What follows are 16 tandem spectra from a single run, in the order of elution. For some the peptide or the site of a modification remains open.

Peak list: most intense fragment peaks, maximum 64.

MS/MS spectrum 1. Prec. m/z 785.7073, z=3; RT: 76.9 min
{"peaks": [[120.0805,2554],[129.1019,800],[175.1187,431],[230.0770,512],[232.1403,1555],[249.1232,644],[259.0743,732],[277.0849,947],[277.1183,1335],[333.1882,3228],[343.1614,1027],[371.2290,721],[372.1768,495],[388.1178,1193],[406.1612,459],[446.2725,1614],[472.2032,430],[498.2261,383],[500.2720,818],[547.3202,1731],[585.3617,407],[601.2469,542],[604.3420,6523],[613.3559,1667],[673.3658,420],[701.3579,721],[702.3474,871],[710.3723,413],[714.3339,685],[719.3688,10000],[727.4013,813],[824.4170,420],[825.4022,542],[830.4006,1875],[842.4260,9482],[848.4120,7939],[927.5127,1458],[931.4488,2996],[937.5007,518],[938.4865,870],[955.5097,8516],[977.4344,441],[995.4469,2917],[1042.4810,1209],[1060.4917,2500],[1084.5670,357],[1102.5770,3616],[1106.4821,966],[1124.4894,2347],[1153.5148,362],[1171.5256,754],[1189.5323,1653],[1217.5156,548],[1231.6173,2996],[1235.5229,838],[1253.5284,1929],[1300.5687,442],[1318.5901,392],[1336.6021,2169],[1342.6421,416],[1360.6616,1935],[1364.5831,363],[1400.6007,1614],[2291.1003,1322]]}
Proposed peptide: KLEEINDIFEEM(ox)EN(deam)GTITGR
Confidence: confident, 99%
Neutral mass: 2354.100 Da; Residues whose order the peaks leave open: K1-E3
Interpreted peaks:
mz,ion
120.08,Imm-F
175.12,y1
230.08,int. ND
232.14,y2
249.12,int. FE-CO
259.07,int. EM(ox)-H2O
277.08,int. EM(ox)
277.12,int. FE
333.19,y3
343.16,int. IND
371.23,b3
372.18,int. LEE
406.16,int. FEE
446.27,y4
472.20,int. EIND
498.23,y9^2
500.27,b4
547.32,y5
585.36,a5
604.34,y6
613.36,b5
701.36,y7-H2O
702.35,y7-NH3
710.37,b6-NH3
719.37,y7
727.40,b6
824.42,b7-H2O
825.40,b7-NH3
830.40,y8-H2O
842.43,b7
848.41,y8
927.51,a8
931.45,y9-CH4SO
937.50,b8-H2O
938.49,b8-NH3
955.51,b8
977.43,y9-H2O
995.45,y9
1060.49,y10-CH4SO
1084.57,b9-H2O
1102.58,b9
1106.48,y10-H2O
1124.49,y10
1189.53,y11-CH4SO
1231.62,b10
1235.52,y11-H2O
1253.53,y11
1336.60,y12-CH4SO
1342.64,b11-H2O
1360.66,b11
1400.60,y12

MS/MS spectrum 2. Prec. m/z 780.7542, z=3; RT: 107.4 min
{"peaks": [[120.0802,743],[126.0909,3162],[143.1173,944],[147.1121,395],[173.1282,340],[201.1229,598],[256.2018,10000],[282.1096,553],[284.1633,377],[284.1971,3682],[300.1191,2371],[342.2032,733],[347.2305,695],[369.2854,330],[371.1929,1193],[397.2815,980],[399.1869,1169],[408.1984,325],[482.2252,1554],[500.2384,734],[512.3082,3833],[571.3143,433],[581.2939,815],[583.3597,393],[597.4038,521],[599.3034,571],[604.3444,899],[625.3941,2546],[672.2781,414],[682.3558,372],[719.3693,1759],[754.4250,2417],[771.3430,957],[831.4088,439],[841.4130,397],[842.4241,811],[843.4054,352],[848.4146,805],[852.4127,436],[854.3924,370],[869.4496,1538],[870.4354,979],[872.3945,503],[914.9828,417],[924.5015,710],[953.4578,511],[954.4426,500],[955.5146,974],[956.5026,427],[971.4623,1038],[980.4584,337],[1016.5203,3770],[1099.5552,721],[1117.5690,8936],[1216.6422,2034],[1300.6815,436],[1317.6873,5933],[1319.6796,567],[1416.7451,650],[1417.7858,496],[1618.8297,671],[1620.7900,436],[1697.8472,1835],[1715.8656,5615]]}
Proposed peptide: K(ac)IIDIPSDVTVTFDGNHVTVK
Confidence: fairly confident, 90%
Protein match: Large ribosomal subunit protein uL6 (rplF, Q99S36); Neutral mass: 2339.241 Da; Residues whose order the peaks leave open: K1-I2, S7-D8, G15-N16, H17-V18, T19-V20
Interpreted peaks:
mz,ion
120.08,Imm-F
126.09,Imm-K(ac)-NH3
143.12,a1
147.11,y1
173.13,int. VT-CO
201.12,int. VT
256.20,a2
282.11,int. PSD-H2O
284.20,b2
300.12,int. PSD
342.20,int. IID
347.23,y3
369.29,a3
397.28,b3
399.19,int. PSDV
408.20,int. GNHV
500.24,int. PSDVT
512.31,b4
583.36,y5
597.40,a5
599.30,int. PSDVTV
625.39,b5
754.43,y7
852.41,y8-NH3
869.45,y8
914.98,y17^2
924.50,b8
1016.52,y9
1099.56,y10-H2O
1117.57,y10
1216.64,y11
1317.69,y12
1416.75,y13
1618.83,y15
1697.85,y16-H2O
1715.87,y16

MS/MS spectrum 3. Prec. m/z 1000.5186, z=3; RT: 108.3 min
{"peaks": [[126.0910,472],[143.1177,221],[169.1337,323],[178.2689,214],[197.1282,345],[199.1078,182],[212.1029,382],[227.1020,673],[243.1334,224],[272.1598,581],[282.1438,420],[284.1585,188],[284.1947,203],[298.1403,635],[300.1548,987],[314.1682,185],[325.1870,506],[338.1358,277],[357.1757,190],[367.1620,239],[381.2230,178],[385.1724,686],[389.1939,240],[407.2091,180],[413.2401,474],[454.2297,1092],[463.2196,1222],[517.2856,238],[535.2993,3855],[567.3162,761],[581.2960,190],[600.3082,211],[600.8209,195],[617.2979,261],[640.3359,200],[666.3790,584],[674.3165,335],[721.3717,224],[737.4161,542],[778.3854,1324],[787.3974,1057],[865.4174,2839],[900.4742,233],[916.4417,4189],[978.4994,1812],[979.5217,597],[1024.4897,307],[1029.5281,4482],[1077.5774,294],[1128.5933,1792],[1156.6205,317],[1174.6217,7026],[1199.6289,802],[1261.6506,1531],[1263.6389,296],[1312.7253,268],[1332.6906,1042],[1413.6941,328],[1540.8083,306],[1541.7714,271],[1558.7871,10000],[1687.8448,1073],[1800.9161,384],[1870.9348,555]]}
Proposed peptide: (ac)-KEYPNIEIVAIEPEASPVLSGGEPGPHK
Confidence: leaning, 80%
Also possible: K(ac)EYPNIEIVAIEPEASPVLSGGEPGPHK, doubtful, 10%
Positional isomers that this scan does not fully resolve.
Protein match: Cysteine synthase (cysK, P63870); Neutral mass: 2998.534 Da
Interpreted peaks (first sequence):
mz,ion
143.12,a1
169.13,int. PV-CO
197.13,int. PV
199.11,int. EP-CO
212.10,int. PN
227.10,int. EP
243.13,int. IE
272.16,a2
282.14,b2-H2O
284.16,int. SPV
284.19,int. IVA
298.14,int. PEA
300.15,b2
325.19,int. PNI
357.18,int. NIE
381.22,y3
385.17,int. PEAS
389.19,int. PGPH
413.24,int. EIVA
454.23,int. PNIE
463.22,b3
535.30,y5
567.32,int. PNIEI
581.30,int. PEASPV
666.38,int. PNIEIV
674.32,b5
721.37,y7
778.39,y8
787.40,b6
865.42,y9
916.44,b7
978.50,y10
1029.53,b8
1077.58,y11
1128.59,b9
1156.62,y12-H2O
1174.62,y12
1199.63,b10
1261.65,y13
1312.73,b11
1332.69,y14
1541.77,y16-NH3
1558.79,y16
1687.84,y17
1800.92,y18

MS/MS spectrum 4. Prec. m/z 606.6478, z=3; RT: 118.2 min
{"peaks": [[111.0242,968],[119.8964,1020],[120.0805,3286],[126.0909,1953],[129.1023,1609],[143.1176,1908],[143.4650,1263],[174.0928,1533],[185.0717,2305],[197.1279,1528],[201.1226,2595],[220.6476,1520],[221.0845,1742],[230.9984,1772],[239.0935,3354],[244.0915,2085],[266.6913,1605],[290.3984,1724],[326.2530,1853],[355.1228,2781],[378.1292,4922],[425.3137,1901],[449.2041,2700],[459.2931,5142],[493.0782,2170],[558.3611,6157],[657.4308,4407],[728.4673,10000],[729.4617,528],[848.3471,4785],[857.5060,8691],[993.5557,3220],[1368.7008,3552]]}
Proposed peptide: FDDVQQDIEAVVK(ac)AAK
Confidence: tentative, 40%
Neutral mass: 1816.922 Da
Interpreted peaks:
mz,ion
120.08,Imm-F
126.09,Imm-K(ac)-NH3
129.10,y1-H2O
143.12,Imm-K(ac)
201.12,y2-NH3
244.09,int. QD
378.13,b3
459.29,y4
558.36,y5
657.43,y6
728.47,y7
848.35,b7
857.51,y8

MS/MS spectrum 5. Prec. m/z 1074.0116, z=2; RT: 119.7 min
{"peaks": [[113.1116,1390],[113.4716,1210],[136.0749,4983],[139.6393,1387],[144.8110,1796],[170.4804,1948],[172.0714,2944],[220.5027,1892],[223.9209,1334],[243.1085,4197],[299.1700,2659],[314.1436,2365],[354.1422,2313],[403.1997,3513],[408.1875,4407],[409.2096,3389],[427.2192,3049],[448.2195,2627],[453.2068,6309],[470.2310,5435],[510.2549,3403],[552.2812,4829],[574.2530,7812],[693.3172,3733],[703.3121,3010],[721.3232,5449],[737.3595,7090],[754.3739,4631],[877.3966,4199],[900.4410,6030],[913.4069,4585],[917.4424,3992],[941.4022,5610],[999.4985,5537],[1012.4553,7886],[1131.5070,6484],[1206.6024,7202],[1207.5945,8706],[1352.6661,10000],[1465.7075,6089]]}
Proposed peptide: GNAQVVNAYVPLSEM(ox)FGYAT
Confidence: fairly confident, 90%
Neutral mass: 2146.009 Da; Residues whose order the peaks leave open: G1-N2, Q4-V5, V6-A8, P11-T20
Interpreted peaks:
mz,ion
136.07,Imm-Y
172.07,b2
243.11,b3
299.17,int. AQV
314.14,int. NAQ
354.14,b4-NH3
427.22,int. PLSE
448.22,int. VNAY
453.21,b5-NH3
470.23,b5
552.28,b6-NH3
574.25,int. PLSEM(ox)
721.32,int. PLSEM(ox)F
737.36,b8-NH3
754.37,b8
917.44,b9
999.50,b10-NH3
1131.51,y10

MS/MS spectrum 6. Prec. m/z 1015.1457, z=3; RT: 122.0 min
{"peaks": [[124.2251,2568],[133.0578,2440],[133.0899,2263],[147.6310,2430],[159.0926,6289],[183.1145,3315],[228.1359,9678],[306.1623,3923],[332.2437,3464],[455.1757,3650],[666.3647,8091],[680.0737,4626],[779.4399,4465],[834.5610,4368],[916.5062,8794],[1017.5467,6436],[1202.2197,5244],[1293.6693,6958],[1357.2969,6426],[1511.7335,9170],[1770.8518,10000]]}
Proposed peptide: LNWFLDEQVEEESMFETHINYLTR
Confidence: fairly confident, 90%
Protein match: Bacterial non-heme ferritin (ftnA, Q99SZ3); Neutral mass: 3042.415 Da; Residues whose order the peaks leave open: L1-N2, W3-E12, S13-M14, F15-E16, N20-R24
Interpreted peaks:
mz,ion
159.09,Imm-W
228.14,b2
666.36,y5
779.44,y6
916.51,y7
1017.55,y8
1293.67,y10
1511.73,y12

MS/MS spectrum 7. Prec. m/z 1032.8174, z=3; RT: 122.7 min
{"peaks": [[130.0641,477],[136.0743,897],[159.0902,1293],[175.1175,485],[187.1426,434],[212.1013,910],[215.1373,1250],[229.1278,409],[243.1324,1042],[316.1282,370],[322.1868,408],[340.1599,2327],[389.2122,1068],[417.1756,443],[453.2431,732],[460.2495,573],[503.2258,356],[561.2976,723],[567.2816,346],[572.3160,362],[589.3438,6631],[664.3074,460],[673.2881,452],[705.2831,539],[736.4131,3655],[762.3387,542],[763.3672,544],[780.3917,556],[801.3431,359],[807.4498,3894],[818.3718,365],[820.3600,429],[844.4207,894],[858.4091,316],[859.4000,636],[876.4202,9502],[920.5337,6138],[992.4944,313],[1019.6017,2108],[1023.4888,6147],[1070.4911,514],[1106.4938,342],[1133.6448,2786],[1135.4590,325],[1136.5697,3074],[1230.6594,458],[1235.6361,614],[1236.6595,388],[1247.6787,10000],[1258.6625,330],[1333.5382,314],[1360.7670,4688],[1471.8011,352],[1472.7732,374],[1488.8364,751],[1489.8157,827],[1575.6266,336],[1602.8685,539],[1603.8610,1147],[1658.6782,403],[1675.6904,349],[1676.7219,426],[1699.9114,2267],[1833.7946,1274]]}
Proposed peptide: IEESDM(ox)YLHPDLDTWVIFPW(diox)TAGQGK
Confidence: doubtful, 35%
Neutral mass: 3095.430 Da
Interpreted peaks:
mz,ion
136.07,Imm-Y
159.09,Imm-W
215.14,a2
243.13,b2
389.21,y4
417.18,int. PW(diox)T
460.25,y5
561.30,y6
673.29,int. PW(diox)TAGQ
762.34,y7-NH3
858.41,y8-H2O
859.40,y8-NH3
876.42,y8
1023.49,y9
1136.57,y10
1235.64,y11

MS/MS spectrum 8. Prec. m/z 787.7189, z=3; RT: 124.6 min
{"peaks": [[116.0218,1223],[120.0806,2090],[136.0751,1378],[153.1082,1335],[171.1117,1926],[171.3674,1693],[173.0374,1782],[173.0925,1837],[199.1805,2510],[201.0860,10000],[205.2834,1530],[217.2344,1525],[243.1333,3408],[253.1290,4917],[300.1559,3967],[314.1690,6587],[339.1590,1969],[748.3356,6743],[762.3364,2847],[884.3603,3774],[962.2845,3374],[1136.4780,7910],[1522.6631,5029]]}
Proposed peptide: EALLEGLLDGTIDC(cam)IATDHAPH
Confidence: fairly confident, 90%
Protein match: Dihydroorotase (pyrC, P65905); Neutral mass: 2360.135 Da; Residues whose order the peaks leave open: E1-A2, L4-L8, D9-I12, D13-I15, T17-A20, P21-H22
Interpreted peaks:
mz,ion
171.11,int. GL
173.09,a2
201.09,b2
243.13,int. LE
253.13,y2
300.16,int. LEG
314.17,b3
339.16,y6^2
748.34,y7
1136.48,y10
1522.66,y14

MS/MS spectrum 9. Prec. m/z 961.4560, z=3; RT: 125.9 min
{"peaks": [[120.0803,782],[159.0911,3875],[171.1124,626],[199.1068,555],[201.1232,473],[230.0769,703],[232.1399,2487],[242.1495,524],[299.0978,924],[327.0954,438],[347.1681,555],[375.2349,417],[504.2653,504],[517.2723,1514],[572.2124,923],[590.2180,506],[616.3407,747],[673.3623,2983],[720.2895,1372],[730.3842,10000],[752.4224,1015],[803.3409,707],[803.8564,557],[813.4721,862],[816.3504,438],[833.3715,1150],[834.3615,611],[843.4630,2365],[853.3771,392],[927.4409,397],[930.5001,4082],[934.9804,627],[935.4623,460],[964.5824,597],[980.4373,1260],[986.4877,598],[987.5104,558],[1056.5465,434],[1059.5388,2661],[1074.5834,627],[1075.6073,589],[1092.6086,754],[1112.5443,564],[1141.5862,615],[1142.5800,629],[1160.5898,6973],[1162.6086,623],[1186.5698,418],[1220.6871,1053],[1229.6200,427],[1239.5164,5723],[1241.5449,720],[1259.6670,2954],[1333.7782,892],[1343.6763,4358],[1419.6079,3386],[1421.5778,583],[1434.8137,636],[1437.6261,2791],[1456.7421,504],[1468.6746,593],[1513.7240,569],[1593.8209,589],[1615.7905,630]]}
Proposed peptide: TPDYNELFSGDPTWVTESIGGVGIDGR
Confidence: confident, 99%
Protein match: Formate acetyltransferase (pflB, Q99WZ7); Neutral mass: 2881.346 Da; Residues whose order the peaks leave open: T1-P2, D3-E6, S9-D11, P12-T13, G23-I24, G26-R27
Interpreted peaks:
mz,ion
120.08,Imm-F
159.09,Imm-W
171.11,a2
199.11,b2
201.12,int. VT
232.14,y2
347.17,y3
517.27,y5
616.34,y6
673.36,y7
720.29,b6
730.38,y8
816.35,b7-NH3
833.37,b7
843.46,y9
930.50,y10
980.44,b8
1059.54,y11
1142.58,y12-H2O
1160.59,y12
1239.52,b11
1259.67,y13
1419.61,b13-H2O
1437.63,b13

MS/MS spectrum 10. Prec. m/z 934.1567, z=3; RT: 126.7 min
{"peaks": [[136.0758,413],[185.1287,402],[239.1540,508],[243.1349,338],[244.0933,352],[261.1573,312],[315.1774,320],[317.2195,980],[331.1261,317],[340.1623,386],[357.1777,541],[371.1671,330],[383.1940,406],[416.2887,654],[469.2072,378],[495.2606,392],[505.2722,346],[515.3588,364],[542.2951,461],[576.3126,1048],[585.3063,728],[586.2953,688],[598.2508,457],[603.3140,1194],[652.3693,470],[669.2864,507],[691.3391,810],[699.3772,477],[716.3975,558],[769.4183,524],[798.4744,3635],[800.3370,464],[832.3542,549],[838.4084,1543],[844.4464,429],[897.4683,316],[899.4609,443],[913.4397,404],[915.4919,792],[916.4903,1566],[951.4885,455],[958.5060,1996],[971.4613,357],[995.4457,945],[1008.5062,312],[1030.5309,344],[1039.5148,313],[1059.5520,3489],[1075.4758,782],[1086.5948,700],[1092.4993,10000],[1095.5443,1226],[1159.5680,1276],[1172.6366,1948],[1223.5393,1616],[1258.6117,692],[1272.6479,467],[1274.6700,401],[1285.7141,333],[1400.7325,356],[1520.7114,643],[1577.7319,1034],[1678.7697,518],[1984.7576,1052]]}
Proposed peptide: ELFNVIQADEIGADIITC(cam)PADVVK(ac)K
Confidence: leaning, 75%
Also possible: ELFNVIQADEIGADIITC(cam)PADVVKK(ac), doubtful, 15%
Positional isomers that this scan does not fully resolve.
Neutral mass: 2799.448 Da
Interpreted peaks (first sequence):
mz,ion
243.13,b2
244.09,int. GAD
317.22,y2
357.18,int. IGAD
383.19,int. PADV
416.29,y3
515.36,y4
585.31,b5-H2O
586.30,b5-NH3
603.31,b5
652.37,int. PADVVK(ac)
699.38,b6-NH3
716.40,b6
798.47,y7
844.45,b7
915.49,b8
958.51,y8
1030.53,b9
1059.55,y9
1159.57,b10
1172.64,y10
1272.65,b11
1285.71,y11
1400.73,precursor^2

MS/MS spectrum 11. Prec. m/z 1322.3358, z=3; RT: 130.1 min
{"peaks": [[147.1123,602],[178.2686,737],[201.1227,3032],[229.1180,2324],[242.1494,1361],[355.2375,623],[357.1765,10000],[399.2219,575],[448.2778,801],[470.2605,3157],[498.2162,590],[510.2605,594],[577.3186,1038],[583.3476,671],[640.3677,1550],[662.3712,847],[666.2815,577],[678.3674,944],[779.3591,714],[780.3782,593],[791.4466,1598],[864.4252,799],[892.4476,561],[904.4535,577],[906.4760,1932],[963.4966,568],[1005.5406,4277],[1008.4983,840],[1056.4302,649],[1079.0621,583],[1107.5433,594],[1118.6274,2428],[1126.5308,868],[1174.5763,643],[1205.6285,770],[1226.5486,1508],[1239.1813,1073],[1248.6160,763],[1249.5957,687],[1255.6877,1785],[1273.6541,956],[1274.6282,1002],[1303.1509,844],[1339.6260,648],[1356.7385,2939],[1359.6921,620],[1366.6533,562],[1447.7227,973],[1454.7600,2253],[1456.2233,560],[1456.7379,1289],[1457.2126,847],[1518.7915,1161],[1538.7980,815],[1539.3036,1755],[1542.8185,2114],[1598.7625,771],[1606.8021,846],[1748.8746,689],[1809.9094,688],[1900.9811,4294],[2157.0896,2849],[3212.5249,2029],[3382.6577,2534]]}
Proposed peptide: DIQILGIGEN(deam)GHIGFNEPGTPFDSVTHIVDLTESTIK
Confidence: leaning, 80%
Also possible: DIQILGIGENGHIGFN(deam)EPGTPFDSVTHIVDLTESTIK, doubtful, 15%
Positional isomers that this scan does not fully resolve.
Protein match: Glucosamine-6-phosphate deaminase (nagB, P65512); Neutral mass: 3963.986 Da
Interpreted peaks (first sequence):
mz,ion
147.11,y1
201.12,a2
229.12,b2
242.15,int. IQ
357.18,b3
448.28,y4
470.26,b4
577.32,y5
583.35,b5
640.37,b6
678.37,y6
791.45,y7
906.48,y8
1005.54,y9
1079.06,y20^2
1118.63,y10
1248.62,b12
1255.69,y11
1356.74,y12
1447.72,y27-NH3^2
1456.22,y27^2
1542.82,y14
2157.09,y20
3212.52,y30
3382.66,y32

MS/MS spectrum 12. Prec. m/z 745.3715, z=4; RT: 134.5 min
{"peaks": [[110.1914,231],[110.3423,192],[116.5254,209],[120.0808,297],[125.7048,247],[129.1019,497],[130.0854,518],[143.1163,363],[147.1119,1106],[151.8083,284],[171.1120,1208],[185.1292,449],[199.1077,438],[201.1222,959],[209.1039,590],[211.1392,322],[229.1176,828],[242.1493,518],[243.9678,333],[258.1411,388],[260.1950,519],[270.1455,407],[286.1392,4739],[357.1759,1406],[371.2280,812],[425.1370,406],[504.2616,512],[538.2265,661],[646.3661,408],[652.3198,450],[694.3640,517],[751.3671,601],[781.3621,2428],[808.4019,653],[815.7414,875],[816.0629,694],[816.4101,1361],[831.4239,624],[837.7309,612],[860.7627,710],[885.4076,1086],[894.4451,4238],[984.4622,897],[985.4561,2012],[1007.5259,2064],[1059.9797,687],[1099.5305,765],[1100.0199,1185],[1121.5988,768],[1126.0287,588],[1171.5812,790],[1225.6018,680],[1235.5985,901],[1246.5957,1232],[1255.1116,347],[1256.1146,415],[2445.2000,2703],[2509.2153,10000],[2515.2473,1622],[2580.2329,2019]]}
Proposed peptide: LGDLAPTLLDLLNVEQPEDM(ox)TGESLIK, carrying a calcium ion in place of two protons (+37.947 Da) at an undetermined site
Confidence: tentative, 40%
Neutral mass: 2977.457 Da
Interpreted peaks:
mz,ion
129.10,y1-H2O
130.09,y1-NH3
143.12,a2
147.11,y1
171.11,b2
185.13,int. LA
199.11,int. PT
201.12,int. SL
229.12,int. DL
258.14,a3
260.20,y2
270.15,int. APT
286.14,b3
357.18,int. GDLA
646.37,y6
894.45,y8
985.46,y17^2
1099.53,y19^2
1171.58,y11-CH4SO
1235.60,y11
1246.60,y22-NH3^2
1255.11,y22^2
2445.20,y22-CH4SO
2509.22,y22
2580.23,y23

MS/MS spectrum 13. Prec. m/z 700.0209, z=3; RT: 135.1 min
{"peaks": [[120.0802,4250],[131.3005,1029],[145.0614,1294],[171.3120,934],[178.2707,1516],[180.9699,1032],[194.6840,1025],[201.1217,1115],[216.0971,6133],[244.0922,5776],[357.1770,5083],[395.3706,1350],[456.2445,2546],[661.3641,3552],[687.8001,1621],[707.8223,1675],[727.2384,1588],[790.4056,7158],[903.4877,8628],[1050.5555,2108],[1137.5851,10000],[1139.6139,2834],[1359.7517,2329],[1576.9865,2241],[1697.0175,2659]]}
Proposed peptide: (cam)-DALVTEFQSFLENTATVR
Confidence: doubtful, 30%
Also possible: D(cam)ALVTEFQSFLENTATVR, doubtful, 5%
Positional isomers that this scan does not fully resolve.
Neutral mass: 2097.041 Da
Interpreted peaks (first sequence):
mz,ion
120.08,Imm-F
145.06,a1
201.12,int. VT
216.10,a2
244.09,b2
357.18,b3
456.24,b4
661.36,y6
790.41,y7
903.49,y8
1050.56,y9
1137.59,y10

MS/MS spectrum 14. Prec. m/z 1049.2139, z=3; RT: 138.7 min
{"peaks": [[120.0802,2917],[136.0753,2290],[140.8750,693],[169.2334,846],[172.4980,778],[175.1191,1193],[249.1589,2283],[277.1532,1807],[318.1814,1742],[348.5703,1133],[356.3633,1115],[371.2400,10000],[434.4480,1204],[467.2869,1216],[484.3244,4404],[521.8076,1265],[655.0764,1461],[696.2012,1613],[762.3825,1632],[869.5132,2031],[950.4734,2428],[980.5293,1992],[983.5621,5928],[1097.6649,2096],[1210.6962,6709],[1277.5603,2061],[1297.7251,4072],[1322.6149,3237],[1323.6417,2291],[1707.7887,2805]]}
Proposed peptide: GLFYEDVYTQSLFTALSNLNSNAILPVR
Confidence: fairly confident, 90%
Neutral mass: 3144.620 Da; Residues whose order the peaks leave open: G1-F3, Y4-L16, N18-L19, S21-I24, P26-V27
Interpreted peaks:
mz,ion
120.08,Imm-F
136.08,Imm-Y
175.12,y1
318.18,b3
371.24,y3
484.32,y4
869.51,y8
983.56,y9
1210.70,y11
1297.73,y12

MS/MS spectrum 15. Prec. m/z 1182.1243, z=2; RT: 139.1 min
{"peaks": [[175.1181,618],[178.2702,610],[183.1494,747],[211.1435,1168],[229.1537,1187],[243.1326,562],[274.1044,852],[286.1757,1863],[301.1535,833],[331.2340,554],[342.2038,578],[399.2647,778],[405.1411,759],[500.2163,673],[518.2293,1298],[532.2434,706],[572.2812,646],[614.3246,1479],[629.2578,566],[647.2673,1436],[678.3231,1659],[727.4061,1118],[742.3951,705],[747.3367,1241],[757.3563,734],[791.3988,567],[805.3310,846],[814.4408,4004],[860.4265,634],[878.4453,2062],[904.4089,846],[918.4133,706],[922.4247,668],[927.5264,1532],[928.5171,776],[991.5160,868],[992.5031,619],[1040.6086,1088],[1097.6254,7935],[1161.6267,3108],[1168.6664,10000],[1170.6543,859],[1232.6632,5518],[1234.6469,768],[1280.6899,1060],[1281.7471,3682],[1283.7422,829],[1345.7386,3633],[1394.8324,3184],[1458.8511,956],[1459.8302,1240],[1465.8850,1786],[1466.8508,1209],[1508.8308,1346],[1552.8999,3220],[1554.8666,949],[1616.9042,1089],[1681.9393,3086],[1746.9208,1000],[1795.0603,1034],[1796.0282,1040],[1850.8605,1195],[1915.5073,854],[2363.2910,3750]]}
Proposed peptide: VSGEMLESALIAGLISIGAEVM(ox)R with an M+1 precursor
Confidence: fairly confident, 90%
Protein match: Phosphoglucosamine mutase (glmM, P65704); Neutral mass: 2362.234 Da (M+1 peak); Residues whose order the peaks leave open: V1-E7, S8-A9, G13-L14, G18-M22
Interpreted peaks:
mz,ion
175.12,y1
274.10,int. SGE
405.14,int. SGEM
614.32,y6-CH4SO
678.32,y6
727.41,y7-CH4SO
791.40,y7
814.44,y8-CH4SO
860.43,y8-H2O
878.45,y8
904.41,b9
927.53,y9-CH4SO
991.52,y9
1040.61,y10-CH4SO
1097.63,y11-CH4SO
1161.63,y11
1168.67,y12-CH4SO
1232.66,y12
1281.75,y13-CH4SO
1345.74,y13
1394.83,y14-CH4SO
1458.85,y14
1552.90,y16-CH4SO
1616.90,y16
1681.94,y17-CH4SO

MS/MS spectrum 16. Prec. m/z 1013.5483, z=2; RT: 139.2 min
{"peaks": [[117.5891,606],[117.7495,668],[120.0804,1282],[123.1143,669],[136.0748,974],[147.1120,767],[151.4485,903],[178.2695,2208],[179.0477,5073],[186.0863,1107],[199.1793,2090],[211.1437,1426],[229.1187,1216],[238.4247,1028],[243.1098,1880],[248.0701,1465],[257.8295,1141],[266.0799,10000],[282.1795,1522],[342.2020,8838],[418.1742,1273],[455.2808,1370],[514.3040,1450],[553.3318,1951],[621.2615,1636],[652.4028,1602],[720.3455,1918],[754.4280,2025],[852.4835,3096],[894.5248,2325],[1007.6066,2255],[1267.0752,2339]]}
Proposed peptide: ILDLPLATGLVAEVGQGLSC(cam)
Confidence: fairly confident, 90%
Neutral mass: 2025.082 Da; Residues whose order the peaks leave open: I1-D3, P5-G9, V11-V14, G15-L18
Interpreted peaks:
mz,ion
179.05,y1
186.09,int. GQ
199.18,a2
211.14,int. LP
229.12,int. LD
243.11,int. GQG
248.07,y2-H2O
266.08,y2
282.18,int. PLA
342.20,b3
418.17,y4-H2O
455.28,b4
553.33,int. PLATGL
621.26,y6
894.52,b9
1007.61,b10

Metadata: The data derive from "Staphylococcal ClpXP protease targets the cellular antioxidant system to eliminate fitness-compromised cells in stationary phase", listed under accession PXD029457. The sample under study is from Staphylococcus aureus. The peptides result from digestion with trypsin. Spectra were acquired on Orbitrap Fusion Lumos.